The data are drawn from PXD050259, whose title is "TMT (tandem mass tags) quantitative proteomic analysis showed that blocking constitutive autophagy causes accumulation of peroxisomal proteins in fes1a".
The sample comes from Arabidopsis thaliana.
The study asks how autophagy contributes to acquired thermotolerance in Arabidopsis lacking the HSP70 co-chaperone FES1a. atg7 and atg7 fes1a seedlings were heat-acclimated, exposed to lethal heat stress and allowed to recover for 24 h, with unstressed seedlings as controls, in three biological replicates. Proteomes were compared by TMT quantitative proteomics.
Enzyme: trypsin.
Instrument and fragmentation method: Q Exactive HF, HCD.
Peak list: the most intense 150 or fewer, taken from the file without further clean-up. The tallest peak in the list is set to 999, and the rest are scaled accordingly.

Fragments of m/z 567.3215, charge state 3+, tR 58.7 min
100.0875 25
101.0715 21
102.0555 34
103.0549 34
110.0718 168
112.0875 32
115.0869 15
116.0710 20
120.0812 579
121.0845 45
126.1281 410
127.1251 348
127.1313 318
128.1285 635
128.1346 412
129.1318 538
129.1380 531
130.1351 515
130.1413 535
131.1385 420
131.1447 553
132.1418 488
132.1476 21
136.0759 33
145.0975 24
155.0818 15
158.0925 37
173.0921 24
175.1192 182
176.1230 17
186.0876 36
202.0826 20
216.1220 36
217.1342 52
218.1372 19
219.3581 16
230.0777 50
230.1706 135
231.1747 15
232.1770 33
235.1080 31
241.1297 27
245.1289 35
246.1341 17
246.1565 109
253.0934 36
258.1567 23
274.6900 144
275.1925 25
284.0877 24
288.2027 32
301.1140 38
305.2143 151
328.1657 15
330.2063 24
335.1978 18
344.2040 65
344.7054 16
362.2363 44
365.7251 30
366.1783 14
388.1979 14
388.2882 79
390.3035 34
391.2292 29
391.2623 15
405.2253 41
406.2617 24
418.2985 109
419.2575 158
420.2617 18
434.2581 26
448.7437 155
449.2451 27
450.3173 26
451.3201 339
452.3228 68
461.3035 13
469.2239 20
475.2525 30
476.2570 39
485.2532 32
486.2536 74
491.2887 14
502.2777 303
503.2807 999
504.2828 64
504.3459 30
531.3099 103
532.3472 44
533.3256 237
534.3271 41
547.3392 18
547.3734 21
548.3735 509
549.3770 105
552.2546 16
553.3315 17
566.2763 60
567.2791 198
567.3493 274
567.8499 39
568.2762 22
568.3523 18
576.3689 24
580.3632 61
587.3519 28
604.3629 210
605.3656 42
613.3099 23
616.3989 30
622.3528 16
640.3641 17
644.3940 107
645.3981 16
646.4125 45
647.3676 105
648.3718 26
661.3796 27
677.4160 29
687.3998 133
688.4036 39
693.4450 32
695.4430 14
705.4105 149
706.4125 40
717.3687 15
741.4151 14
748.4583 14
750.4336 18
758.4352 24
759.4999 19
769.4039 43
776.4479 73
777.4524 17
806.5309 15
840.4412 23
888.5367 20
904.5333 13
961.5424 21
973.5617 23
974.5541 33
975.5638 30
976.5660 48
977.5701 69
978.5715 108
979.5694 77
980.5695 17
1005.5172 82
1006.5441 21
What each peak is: y_1 = 451.3201, y_2 = 548.3735, y_2++ = 274.6900, y_3 = 695.4430, b_1 = 418.2985, b_2 = 533.3256, b_3 = 604.3629, b_4 = 705.4105, b_5 = 776.4479, b_7 = 1005.5172, b_4-H2O = 687.3998, b_5-H2O = 758.4352, a_1 = 390.3035, a_3 = 576.3689, a_4 = 677.4160, AND internal = 301.1140, immonium F = 120.0812, cleaved tag = 305.2143, reporter ion = 126.1281, reporter ion = 127.1251, reporter ion = 127.1313, reporter ion = 128.1285, reporter ion = 128.1346, reporter ion = 129.1318, reporter ion = 129.1380, reporter ion = 130.1351, reporter ion = 130.1413, reporter ion = 131.1385, reporter ion = 131.1447, reporter ion = 132.1418, reporter ion = 132.1476, immonium F isotope = 121.0845, y_2++ isotope = 275.1925, y_1 isotope = 452.3228, b_2 isotope = 534.3271, y_2 isotope = 549.3770, b_3 isotope = 605.3656, b_4-H2O isotope = 688.4036, b_4 isotope = 706.4125, b_5 isotope = 777.4524
Best match: [TMTpro]-LDATANDFPK[TMTpro] (99%)
Calculated monoisotopic mass: 1698.9438 Da; Error: -0.7 ppm; Matched intensity: 61%; Bonds covered: 8 of 9